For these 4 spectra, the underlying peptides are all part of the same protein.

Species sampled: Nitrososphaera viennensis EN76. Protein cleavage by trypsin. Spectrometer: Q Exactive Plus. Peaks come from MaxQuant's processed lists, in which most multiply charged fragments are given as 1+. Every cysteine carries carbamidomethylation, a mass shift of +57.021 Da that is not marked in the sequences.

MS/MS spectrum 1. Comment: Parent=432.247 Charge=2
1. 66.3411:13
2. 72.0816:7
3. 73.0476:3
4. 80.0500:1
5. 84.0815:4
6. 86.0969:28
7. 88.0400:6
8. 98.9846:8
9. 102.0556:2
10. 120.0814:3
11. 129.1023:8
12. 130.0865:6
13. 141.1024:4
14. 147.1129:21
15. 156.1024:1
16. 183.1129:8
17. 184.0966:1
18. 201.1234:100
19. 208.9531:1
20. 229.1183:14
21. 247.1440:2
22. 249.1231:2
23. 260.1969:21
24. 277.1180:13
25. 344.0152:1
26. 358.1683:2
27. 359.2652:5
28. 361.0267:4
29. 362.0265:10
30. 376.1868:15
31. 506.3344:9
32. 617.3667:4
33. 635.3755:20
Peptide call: DLEFVIK
Chance of being right: 0.99
Runners-up: -
Peak identities:
mz,ion
147.1129,y1
260.1969,y2
359.2652,y3
506.3344,y4
635.3755,y5
229.1183,b2
129.1023,y1-H2O
130.0865,y1-NH3
617.3667,y5-H2O
88.0400,a1
201.1234,a2
247.1440,internal FV
249.1231,internal EF-CO
277.1180,internal EF
376.1868,internal EFV
72.0816,imm. V
84.0815,imm. K-NH3
86.0969,imm. L/I
102.0556,imm. E
120.0814,imm. F

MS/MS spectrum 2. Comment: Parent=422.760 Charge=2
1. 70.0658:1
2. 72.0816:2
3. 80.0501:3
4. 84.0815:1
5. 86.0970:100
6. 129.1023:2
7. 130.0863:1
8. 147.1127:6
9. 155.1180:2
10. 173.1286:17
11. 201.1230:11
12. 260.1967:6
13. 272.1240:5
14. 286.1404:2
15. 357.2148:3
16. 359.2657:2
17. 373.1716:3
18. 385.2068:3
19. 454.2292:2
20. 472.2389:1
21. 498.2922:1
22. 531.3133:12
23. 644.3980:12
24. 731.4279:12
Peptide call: LSIGDVLK
Chance of being right: 0.99
Runners-up: -
Peak identities:
mz,ion
147.1127,y1
260.1967,y2
359.2657,y3
531.3133,y5
644.3980,y6
731.4279,y7
201.1230,b2
129.1023,y1-H2O
130.0863,y1-NH3
357.2148,y7-H2O++
173.1286,a2
272.1240,internal GDV
286.1404,internal IGD
373.1716,internal SIGD
385.2068,internal IGDV
72.0816,imm. V
84.0815,imm. K-NH3
86.0970,imm. L/I

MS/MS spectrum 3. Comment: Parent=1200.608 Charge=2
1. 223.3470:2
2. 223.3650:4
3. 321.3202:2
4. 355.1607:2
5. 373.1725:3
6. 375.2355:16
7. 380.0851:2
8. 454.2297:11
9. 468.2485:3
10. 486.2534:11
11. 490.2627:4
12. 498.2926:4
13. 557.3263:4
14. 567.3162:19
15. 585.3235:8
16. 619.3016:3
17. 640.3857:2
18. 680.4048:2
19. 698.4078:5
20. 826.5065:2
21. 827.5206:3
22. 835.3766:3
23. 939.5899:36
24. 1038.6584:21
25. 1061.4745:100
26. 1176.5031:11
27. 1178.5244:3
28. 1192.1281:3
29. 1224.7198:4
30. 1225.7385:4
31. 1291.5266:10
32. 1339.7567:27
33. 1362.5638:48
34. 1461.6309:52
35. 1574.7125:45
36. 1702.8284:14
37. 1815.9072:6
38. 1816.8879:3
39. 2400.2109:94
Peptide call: LSIGDVLKIVADDPESEEDISR
Chance of being right: 0.99
Runners-up: -
Peak identities:
mz,ion
375.2355,y3
490.2627,y4
619.3016,y5
835.3766,y7
1061.4745,y9
1176.5031,y10
1291.5266,y11
1362.5638,y12
1461.6309,y13
1574.7125,y14
1702.8284,y15
1815.9072,y16
486.2534,b5
585.3235,b6
698.4078,b7
826.5065,b8
939.5899,b9
1038.6584,b10
1224.7198,b12
1339.7567,b13
468.2485,b5-H2O
567.3162,b6-H2O
680.4048,b7-H2O
557.3263,a6
2400.2109,parent
373.1725,internal SIGD

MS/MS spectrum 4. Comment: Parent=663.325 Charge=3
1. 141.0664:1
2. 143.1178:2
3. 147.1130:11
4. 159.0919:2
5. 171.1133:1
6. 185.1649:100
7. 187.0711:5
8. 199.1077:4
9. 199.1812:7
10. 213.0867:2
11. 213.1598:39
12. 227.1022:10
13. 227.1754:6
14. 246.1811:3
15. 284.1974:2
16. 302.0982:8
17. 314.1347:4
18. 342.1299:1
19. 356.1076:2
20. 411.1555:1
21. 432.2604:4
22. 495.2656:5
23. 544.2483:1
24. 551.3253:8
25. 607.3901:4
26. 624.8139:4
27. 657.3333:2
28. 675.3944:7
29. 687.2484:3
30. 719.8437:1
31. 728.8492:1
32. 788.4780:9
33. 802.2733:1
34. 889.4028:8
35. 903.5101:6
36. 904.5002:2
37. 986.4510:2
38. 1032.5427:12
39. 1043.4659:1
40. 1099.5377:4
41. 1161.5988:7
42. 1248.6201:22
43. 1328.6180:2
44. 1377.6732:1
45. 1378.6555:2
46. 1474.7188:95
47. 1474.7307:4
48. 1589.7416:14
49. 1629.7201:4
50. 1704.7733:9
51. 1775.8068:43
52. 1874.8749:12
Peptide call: IVADDPESEEDISRWVK
Chance of being right: 0.99
Runners-up: -
Peak identities:
mz,ion
147.1130,y1
246.1811,y2
432.2604,y3
675.3944,y5
788.4780,y6
903.5101,y7
1032.5427,y8
1161.5988,y9
1248.6201,y10
624.8139,y10++
1377.6732,y11
1474.7188,y12
1589.7416,y13
1704.7733,y14
1775.8068,y15
1874.8749,y16
213.1598,b2
284.1974,b3
185.1649,a2
143.1178,internal VA-CO
171.1133,internal VA
187.0711,internal AD
199.1077,internal PE-CO
213.0867,internal DP
227.1022,internal PE
302.0982,internal ADD
314.1347,internal PES
342.1299,internal DPE
687.2484,internal PESEED
159.0919,imm. W

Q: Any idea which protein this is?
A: Putative SirA family protein (NVIE_008180, A0A060HIA9).

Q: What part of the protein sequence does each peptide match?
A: LSIGDVLK (36-43), LSIGDVLKIVADDPESEEDISR (36-57), IVADDPESEEDISRWVK (44-60), DLEFVIK (75-81).

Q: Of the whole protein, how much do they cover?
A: 38% of the protein: 32 of 84 residues.